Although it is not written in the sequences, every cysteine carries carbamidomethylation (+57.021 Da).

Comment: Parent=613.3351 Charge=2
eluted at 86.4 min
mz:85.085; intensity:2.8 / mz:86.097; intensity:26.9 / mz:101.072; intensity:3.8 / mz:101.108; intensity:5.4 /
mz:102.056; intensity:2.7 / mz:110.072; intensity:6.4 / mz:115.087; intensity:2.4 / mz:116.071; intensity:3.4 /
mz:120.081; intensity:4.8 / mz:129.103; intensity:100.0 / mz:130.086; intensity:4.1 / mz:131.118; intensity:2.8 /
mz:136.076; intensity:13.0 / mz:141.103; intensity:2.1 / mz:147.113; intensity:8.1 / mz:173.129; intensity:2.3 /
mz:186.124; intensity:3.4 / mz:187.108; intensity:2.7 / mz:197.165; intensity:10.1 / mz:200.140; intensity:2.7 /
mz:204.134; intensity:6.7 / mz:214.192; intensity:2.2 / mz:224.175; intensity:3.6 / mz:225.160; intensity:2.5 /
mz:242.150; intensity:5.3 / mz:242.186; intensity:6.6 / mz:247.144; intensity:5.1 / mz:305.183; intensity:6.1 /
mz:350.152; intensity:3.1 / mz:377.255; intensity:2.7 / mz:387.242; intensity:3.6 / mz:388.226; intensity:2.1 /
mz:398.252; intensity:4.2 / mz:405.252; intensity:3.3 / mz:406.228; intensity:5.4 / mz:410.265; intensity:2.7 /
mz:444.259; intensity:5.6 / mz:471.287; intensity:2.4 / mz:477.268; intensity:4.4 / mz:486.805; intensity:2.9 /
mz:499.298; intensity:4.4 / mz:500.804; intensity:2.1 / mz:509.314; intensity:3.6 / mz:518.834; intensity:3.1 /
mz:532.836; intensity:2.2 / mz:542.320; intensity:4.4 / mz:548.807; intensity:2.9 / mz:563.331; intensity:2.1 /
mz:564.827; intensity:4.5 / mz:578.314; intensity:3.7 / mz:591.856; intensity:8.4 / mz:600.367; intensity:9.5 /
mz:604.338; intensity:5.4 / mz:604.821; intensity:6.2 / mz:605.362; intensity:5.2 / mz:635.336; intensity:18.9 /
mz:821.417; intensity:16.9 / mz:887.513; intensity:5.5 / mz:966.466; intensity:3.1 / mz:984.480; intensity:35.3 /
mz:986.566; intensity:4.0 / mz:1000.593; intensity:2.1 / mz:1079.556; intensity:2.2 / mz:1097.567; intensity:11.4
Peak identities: y1 +K = 147.113; y2 +G = 204.134; y3 +T = 305.183; y4 +T = 406.228; y5 +A = 477.268; y6 +T = 578.314; y7 +G = 635.336; y8 +W = 821.417; y9 +Y = 984.480; y10 +I = 1097.567; b2 +KI = 242.186; b3 +Y = 405.252; b10 = 1079.556; y1-18 = 129.103; y1-17 = 130.086; y2-18 = 186.124; y2-17 = 187.108; y9-18 = 966.466; b2-18 = 224.175; b2-17 = 225.160; b3-18 = 387.242; b3-17 = 388.226; a1 = 101.108; a2 = 214.192; a3 = 377.255; precursor-17(2+) = 604.821; internal-YW = 350.152; immonium L/I = 86.097; immonium Y = 136.076
Proposed sequence: KIYWGTATTGK
Confidence: near certain
Runners-up: none
Theoretical neutral mass: 1224.6503 Da
Intensity explained: 69%
Backbone bonds with an ion: 10 of 10
Protein: Tyrosine--tRNA ligase, cytoplasmic (YARS1, P54577)
Protein positions: 37-47
Organism: Homo sapiens

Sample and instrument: Sample organism: Homo sapiens. Recorded for this sample: material: glioblastoma cell line cells. The spectra were recorded with HCD fragmentation.